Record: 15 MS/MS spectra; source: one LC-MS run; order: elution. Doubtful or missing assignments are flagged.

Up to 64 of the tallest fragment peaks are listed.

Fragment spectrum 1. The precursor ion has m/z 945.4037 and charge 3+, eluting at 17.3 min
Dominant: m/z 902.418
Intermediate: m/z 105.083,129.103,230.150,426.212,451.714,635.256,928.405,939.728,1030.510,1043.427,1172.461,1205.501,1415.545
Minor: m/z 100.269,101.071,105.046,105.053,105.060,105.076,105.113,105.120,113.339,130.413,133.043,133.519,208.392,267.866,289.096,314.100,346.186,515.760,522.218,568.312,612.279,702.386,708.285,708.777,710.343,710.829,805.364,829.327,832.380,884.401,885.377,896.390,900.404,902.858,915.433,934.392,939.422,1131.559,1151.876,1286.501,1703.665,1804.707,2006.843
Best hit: [+57.0215]-RPDGEGC[+57.0215]VDENEC[+57.0215]QTKPGIC[+57.0215]ENGR
Confidence in the match: low, 55%
Other contenders: RPD[+57.0215]GEGC[+57.0215]VDENEC[+57.0215]QTKPGIC[+57.0215]ENGR, very low, 5%
These differ only in where the modification sits.
Fragment ions, assuming the first: 101.071: immonium Q, 133.043: immonium C(cam), 230.150: internal TK, 289.096: internal C[+57.0215]Q, 346.186: y3, 426.212: b3, 451.714: y8²⁺, 515.760: y9²⁺, 522.218: b9²⁺, 612.279: b5, 635.256: y5, 708.285: b12²⁺, 805.364: y7, 829.327: b7, 884.401: y8-H2O, 885.377: y8-NH3, 896.390: y15²⁺, 900.404: a8, 902.418: y8, 902.858: b15²⁺, 928.405: b8, 939.728: parent-NH3³⁺, 1030.510: y9, 1043.427: b9, 1131.559: y10, 1172.461: b10, 1286.501: b11, 1415.545: b12, 1703.665: b14, 1804.707: b15

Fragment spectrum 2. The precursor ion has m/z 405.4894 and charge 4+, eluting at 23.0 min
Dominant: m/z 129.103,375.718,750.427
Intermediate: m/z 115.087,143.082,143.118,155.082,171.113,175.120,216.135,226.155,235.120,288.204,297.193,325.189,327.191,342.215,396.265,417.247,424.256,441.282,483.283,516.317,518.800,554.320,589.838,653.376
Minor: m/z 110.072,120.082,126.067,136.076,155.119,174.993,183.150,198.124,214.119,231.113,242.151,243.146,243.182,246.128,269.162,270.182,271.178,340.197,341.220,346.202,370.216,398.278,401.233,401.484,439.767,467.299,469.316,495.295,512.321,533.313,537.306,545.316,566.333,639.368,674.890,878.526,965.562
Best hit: [+43.0058]-KVAVAAASKPHVEIR
Confidence in the match: medium, 75%
Fragment ions: 110.072: immonium H, 115.087: internal AA-CO, 143.082: internal AA, 143.118: internal VA-CO, 171.113: internal VA, 175.120: y1, 198.124: internal SK-H2O, 214.119: internal AAA, 216.135: internal SK, 226.155: internal KP, 235.120: internal PH, 242.151: internal AVA, 243.182: a2, 270.182: internal VAV, 271.178: b2, 288.204: y2, 325.189: b3-NH3, 327.191: y5²⁺, 341.220: internal VAVA, 342.215: b3, 346.202: y9³⁺, 375.718: y6²⁺, 401.233: parent-NH3⁴⁺, 401.484: parent-NH3⁴⁺ iso1, 417.247: y3, 424.256: b4-NH3, 439.767: y7²⁺, 441.282: b4, 483.283: y8²⁺, 495.295: b5-NH3, 512.321: b5, 516.317: y4, 518.800: y9²⁺, 545.316: y10-H2O²⁺, 554.320: y10²⁺, 566.333: b6-NH3, 589.838: y11²⁺, 639.368: y12²⁺, 653.376: y5, 674.890: y13²⁺, 750.427: y6, 878.526: y7, 965.562: y8

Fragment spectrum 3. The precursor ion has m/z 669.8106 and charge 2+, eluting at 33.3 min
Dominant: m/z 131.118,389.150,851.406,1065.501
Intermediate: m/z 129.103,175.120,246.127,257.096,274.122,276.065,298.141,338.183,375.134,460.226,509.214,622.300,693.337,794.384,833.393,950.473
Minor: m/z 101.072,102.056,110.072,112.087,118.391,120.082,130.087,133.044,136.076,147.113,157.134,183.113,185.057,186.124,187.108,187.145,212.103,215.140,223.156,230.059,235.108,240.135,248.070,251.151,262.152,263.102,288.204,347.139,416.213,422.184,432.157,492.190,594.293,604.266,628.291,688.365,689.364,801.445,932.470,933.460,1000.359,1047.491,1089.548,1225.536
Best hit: LC[+57.0215]DVGTAISC[+57.0215]SR
Confidence in the match: high, 99%
Modifications: carbamidomethylation on C2 and carbamidomethylation on C10 | Chemical formula: C52H91N17O20S2 | Taxon: Homo sapiens
Fragment ions: 112.087: immonium R-NH3, 133.044: immonium C(cam), 175.120: y1, 230.059: internal SC[+57.0215]-H2O, 246.127: a2, 248.070: internal SC[+57.0215], 262.152: y2, 274.122: b2, 276.065: internal C[+57.0215]D, 375.134: internal C[+57.0215]DV, 389.150: b3, 422.184: y3, 432.157: internal C[+57.0215]DVG, 492.190: y4-NH3, 509.214: y4, 604.266: y11-H2O²⁺, 622.300: y5, 693.337: y6, 794.384: y7, 833.393: y8-H2O, 851.406: y8, 932.470: y9-H2O, 950.473: y9, 1047.491: y10-H2O, 1065.501: y10, 1225.536: y11

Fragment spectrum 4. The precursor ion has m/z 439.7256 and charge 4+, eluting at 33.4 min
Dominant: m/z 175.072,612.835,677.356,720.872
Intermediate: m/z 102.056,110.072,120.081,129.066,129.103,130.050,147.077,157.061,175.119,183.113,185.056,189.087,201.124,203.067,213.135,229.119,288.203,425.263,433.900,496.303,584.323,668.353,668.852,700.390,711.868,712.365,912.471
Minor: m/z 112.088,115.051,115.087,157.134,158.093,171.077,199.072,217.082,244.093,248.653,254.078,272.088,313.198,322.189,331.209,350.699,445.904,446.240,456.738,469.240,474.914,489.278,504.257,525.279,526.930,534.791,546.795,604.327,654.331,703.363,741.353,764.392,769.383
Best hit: IDSSEGVRPDGFAHIR
Confidence in the match: high, 99%
Modifications: none | Chemical formula: C75H118N24O25 | Taxon: Homo sapiens
Fragment ions: 102.056: immonium E, 110.072: immonium H, 112.088: immonium R-NH3, 120.081: immonium F, 147.077: internal SS-CO, 157.061: internal SS-H2O, 158.093: y1-NH3, 175.072: internal SS, 175.119: y1, 185.056: internal DS-H2O, 189.087: internal SE-CO, 199.072: internal SE-H2O, 201.124: a2, 203.067: internal DS, 213.135: y3²⁺, 217.082: internal SE, 229.119: b2, 248.653: y4²⁺, 288.203: y2, 313.198: internal GVR, 322.189: y5²⁺, 350.699: y6²⁺, 425.263: y3, 456.738: y8²⁺, 496.303: y4, 534.791: y9²⁺, 584.323: y10²⁺, 604.327: y11-NH3²⁺, 612.835: y11²⁺, 668.353: y12-H2O²⁺, 668.852: y12-H2O²⁺ iso1, 677.356: y12²⁺, 700.390: y6, 711.868: y13-H2O²⁺, 712.365: y13-NH3²⁺, 720.872: y13²⁺, 764.392: y14²⁺, 912.471: y8

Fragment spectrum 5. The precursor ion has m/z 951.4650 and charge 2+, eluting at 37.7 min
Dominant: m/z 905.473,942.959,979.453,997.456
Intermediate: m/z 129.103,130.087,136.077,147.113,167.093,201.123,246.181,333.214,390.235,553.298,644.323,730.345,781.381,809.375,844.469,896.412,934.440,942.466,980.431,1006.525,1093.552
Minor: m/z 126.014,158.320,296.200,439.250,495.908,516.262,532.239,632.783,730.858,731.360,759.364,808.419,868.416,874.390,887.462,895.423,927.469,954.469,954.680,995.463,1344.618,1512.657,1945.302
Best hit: no confident match

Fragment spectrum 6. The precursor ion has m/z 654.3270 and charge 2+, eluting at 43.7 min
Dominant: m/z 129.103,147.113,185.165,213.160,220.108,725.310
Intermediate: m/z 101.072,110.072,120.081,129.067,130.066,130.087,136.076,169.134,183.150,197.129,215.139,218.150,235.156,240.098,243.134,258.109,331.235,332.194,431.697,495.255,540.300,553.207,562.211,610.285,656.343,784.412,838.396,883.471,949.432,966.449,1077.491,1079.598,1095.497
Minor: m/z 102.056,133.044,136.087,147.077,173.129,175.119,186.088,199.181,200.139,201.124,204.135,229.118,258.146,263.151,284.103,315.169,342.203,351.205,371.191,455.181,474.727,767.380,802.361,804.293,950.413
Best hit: VLEQLDDYNAK
Confidence in the match: high, 99%
Modifications: none | Chemical formula: C57H90N14O21 | Taxon: Homo sapiens
Fragment ions: 101.072: immonium Q, 102.056: immonium E, 129.103: y1-H2O, 130.087: y1-NH3, 136.076: immonium Y, 147.113: y1, 185.165: a2, 186.088: internal NA, 200.139: y2-H2O, 201.124: y2-NH3, 213.160: b2, 215.139: internal LE-CO, 218.150: y2, 229.118: internal LD, 240.098: internal EQ-H2O, 243.134: internal LE, 258.109: internal EQ, 315.169: y3-NH3, 332.194: y3, 342.203: b3, 371.191: internal LEQ, 474.727: y8-H2O²⁺, 495.255: y4, 610.285: y5, 725.310: y6, 838.396: y7, 949.432: y8-NH3, 966.449: y8, 1077.491: y9-H2O, 1095.497: y9

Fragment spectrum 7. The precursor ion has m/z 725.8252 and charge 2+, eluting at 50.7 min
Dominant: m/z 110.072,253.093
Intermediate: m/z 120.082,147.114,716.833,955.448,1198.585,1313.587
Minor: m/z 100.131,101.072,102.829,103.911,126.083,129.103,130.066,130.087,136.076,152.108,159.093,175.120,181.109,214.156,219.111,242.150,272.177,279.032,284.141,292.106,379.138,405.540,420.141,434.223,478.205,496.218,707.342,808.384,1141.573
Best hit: HDGSVFTLC[+57.0215]QMR
Confidence in the match: fairly high, 90%
Modifications: carbamidomethylation on C9 | Chemical formula: C60H95N19O19S2 | Taxon: Homo sapiens
Fragment ions: 101.072: immonium Q, 110.072: immonium H, 120.082: immonium F, 175.120: y1, 253.093: b2, 292.106: b3-H2O, 379.138: b4-H2O, 420.141: internal C[+57.0215]QM, 434.223: y3, 478.205: b5-H2O, 496.218: b5, 707.342: y5, 716.833: parent-H2O²⁺, 808.384: y6, 955.448: y7, 1141.573: y9, 1198.585: y10, 1313.587: y11

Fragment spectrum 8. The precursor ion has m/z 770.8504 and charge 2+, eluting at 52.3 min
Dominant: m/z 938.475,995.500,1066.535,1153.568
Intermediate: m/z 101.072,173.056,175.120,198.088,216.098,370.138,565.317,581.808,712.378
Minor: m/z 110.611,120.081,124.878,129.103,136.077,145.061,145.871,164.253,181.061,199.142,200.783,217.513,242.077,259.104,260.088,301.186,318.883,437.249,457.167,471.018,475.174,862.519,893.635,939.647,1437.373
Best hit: DGSQSAGPEFQYVR
Confidence in the match: fairly high, 90%
Modifications: none | Chemical formula: C66H97N19O24 | Taxon: Homo sapiens
Fragment ions: 101.072: immonium Q, 120.081: immonium F, 136.077: immonium Y, 145.061: a2, 173.056: b2, 175.120: y1, 198.088: internal SQ-H2O, 216.098: internal SQ, 242.077: b3-H2O, 260.088: b3, 370.138: b4-H2O, 437.249: y3, 457.167: b5-H2O, 712.378: y5, 938.475: y7, 995.500: y8, 1066.535: y9, 1153.568: y10

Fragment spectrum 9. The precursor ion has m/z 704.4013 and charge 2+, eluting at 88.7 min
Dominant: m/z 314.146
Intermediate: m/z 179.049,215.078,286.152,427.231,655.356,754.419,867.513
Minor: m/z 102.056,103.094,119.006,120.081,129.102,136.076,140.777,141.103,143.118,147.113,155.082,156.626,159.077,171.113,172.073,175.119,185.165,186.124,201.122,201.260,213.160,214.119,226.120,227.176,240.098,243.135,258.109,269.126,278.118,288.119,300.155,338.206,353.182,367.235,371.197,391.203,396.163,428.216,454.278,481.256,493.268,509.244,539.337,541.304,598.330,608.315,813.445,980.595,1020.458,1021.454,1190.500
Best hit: GLEQLLVGGSH[+57.0215]LK
Confidence in the match: medium, 75%
Fragment ions: 102.056: immonium E, 129.102: y1-H2O, 143.118: a2, 147.113: y1, 171.113: b2, 300.155: b3, 428.216: b4, 454.278: y3, 541.304: b5, 598.330: y5, 655.356: y6, 754.419: y7, 867.513: y8, 980.595: y9

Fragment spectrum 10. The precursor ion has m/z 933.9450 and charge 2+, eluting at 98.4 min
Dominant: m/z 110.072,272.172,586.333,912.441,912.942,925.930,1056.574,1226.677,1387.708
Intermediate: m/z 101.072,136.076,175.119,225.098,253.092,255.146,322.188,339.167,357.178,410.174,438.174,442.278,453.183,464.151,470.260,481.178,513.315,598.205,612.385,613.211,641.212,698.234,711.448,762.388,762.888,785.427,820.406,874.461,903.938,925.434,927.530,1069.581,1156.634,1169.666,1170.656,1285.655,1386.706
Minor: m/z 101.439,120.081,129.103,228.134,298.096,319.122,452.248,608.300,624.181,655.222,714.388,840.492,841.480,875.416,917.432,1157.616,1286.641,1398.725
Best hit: [+43.0058]-GQDHC[+57.0215]GIESEVVAGIPR
Confidence in the match: fairly high, 85%
Modifications: carbamylation on the N-terminus and carbamidomethylation on C5 | Chemical formula: C76H123N25O28S | Taxon: Homo sapiens
Fragment ions: 101.072: immonium Q, 110.072: immonium H, 175.119: y1, 225.098: internal DH-CO, 228.134: internal VAG, 253.092: internal DH, 255.146: y2-NH3, 272.172: y2, 298.096: internal HC[+57.0215], 442.278: y4, 453.183: a4, 464.151: b4-NH3, 481.178: b4, 513.315: y5, 612.385: y6, 624.181: b5-NH3, 641.212: b5, 698.234: b6, 711.448: y7, 762.388: y14²⁺, 762.888: y14²⁺ iso1, 840.492: y8, 875.416: y16-NH3²⁺, 925.434: parent-NH3²⁺, 925.930: parent-NH3²⁺ iso1, 927.530: y9, 1056.574: y10, 1169.666: y11, 1226.677: y12, 1386.706: y13, 1387.708: y13 iso1

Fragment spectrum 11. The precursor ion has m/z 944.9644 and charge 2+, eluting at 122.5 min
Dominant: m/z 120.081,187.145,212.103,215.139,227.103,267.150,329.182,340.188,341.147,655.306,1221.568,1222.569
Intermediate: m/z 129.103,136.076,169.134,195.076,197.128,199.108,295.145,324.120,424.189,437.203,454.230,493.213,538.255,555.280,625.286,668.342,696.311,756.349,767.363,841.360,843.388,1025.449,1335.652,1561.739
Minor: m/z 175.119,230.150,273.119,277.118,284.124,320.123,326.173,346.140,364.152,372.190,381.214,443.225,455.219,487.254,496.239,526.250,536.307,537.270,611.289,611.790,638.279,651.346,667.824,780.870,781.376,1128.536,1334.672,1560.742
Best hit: TINPELPVEEAAEDYAK
Confidence in the match: high, 99%
Modifications: none | Chemical formula: C83H129N19O31 | Taxon: Homo sapiens
Fragment ions: 129.103: y1-H2O, 136.076: immonium Y, 187.145: a2, 197.128: b2-H2O, 215.139: b2, 326.173: internal PVE, 329.182: b3, 340.188: internal PEL, 341.147: internal NPE, 381.214: y3, 454.230: internal INPE, 496.239: y4, 526.250: internal PVEEA, 536.307: internal PELPV, 537.270: b5-H2O, 538.255: b5-NH3, 555.280: b5, 611.289: y11²⁺, 611.790: y11²⁺ iso1, 625.286: y5, 651.346: b6-NH3, 667.824: y12²⁺, 696.311: y6, 767.363: y7, 780.870: y14²⁺, 781.376: y14²⁺ iso1, 1025.449: y9, 1221.568: y11, 1222.569: y11 iso1, 1334.672: y12, 1560.742: y14

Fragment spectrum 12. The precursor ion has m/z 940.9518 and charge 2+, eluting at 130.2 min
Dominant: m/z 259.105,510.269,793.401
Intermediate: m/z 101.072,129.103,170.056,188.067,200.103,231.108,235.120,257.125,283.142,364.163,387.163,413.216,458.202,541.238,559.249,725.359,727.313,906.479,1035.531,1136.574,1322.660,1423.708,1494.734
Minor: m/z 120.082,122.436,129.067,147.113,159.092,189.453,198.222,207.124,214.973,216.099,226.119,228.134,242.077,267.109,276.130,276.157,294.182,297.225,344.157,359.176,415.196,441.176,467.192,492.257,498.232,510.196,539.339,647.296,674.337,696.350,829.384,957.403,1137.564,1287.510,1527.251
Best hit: [+43.0058]-SGAQATWTELPWPHEK
Confidence in the match: fairly high, 90%
Modifications: carbamylation on the N-terminus | Chemical formula: C85H121N23O26 | Taxon: Homo sapiens
Fragment ions: 101.072: immonium Q, 129.067: internal GA, 129.103: y1-H2O, 147.113: y1, 159.092: immonium W, 170.056: b2-H2O, 188.067: b2, 200.103: internal AQ, 207.124: internal PH-CO, 231.108: a3, 235.120: internal PH, 257.125: internal GAQ, 259.105: b3, 267.109: internal HE, 276.157: y2, 364.163: internal PHE, 387.163: b4, 413.216: y3, 441.176: b5-NH3, 458.202: b5, 492.257: y4-H2O, 510.269: y4, 541.238: b6-H2O, 559.249: b6, 647.296: internal PWPHE, 696.350: y5, 727.313: b7-H2O, 793.401: y6, 906.479: y7, 957.403: b9-H2O, 1035.531: y8, 1136.574: y9, 1322.660: y10, 1423.708: y11, 1494.734: y12

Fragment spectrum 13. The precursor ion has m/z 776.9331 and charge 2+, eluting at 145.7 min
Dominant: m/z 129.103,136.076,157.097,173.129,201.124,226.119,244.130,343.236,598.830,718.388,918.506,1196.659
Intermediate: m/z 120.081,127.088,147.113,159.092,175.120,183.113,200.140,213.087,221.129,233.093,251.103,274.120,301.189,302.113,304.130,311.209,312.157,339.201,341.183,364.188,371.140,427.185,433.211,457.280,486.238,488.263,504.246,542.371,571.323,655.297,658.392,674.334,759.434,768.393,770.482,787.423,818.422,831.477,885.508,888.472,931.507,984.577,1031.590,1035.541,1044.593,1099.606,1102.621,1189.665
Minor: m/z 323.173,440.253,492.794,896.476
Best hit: [+43.0058]-ISIPDVDLDLKGPK
Confidence in the match: medium, 70%
Fragment ions: 129.103: a1, 147.113: y1, 157.097: b1, 226.119: b2-H2O, 244.130: b2, 301.189: y3, 312.157: internal PDV, 339.201: b3-H2O, 427.185: internal PDVD, 492.794: y9²⁺, 542.371: y5, 598.830: y11²⁺, 655.297: internal PDVDLD, 770.482: y7, 885.508: y8, 896.476: b8, 984.577: y9, 1099.606: y10, 1196.659: y11

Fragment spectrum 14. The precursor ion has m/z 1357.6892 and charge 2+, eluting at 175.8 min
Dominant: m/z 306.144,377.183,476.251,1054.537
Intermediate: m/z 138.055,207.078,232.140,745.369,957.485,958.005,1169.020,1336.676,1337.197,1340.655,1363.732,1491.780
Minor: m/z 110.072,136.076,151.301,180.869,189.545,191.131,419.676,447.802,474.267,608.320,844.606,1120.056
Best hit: [+43.0058]-YVAVMPPHIGDQPLTGAYTVTLDGR
Confidence in the match: low, 40%
Fragment ions: 110.072: immonium H, 136.076: immonium Y, 207.078: b1, 232.140: y2, 306.144: b2, 377.183: b3, 476.251: b4, 957.485: y18²⁺, 1054.537: y20²⁺, 1120.056: y21²⁺, 1363.732: y13, 1491.780: y14

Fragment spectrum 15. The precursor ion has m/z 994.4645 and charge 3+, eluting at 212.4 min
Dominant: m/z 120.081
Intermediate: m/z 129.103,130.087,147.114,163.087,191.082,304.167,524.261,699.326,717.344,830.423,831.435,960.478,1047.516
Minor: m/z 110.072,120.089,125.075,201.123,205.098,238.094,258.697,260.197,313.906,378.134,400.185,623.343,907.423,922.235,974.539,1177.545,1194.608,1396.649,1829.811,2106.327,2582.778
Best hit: [+43.0058]-FISDKDASIVGFFDDSFSEAHSEFLK
Confidence in the match: low, 40%
Fragment ions: 110.072: immonium H, 120.081: immonium F, 129.103: y1-H2O, 130.087: y1-NH3, 147.114: y1, 163.087: a1, 191.082: b1, 201.123: internal IS, 205.098: internal GF, 260.197: y2, 304.167: b2, 524.261: y9²⁺, 623.343: y5, 831.435: y7, 907.423: b8, 960.478: y8, 1047.516: y9, 1177.545: y10-NH3, 1396.649: y12

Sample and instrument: The sample under study is from Homo sapiens. Experimental condition: material: brain tumor tissue; clinical group: meningioma. Digestion: trypsin. Spectra were recorded on Q Exactive using HCD fragmentation.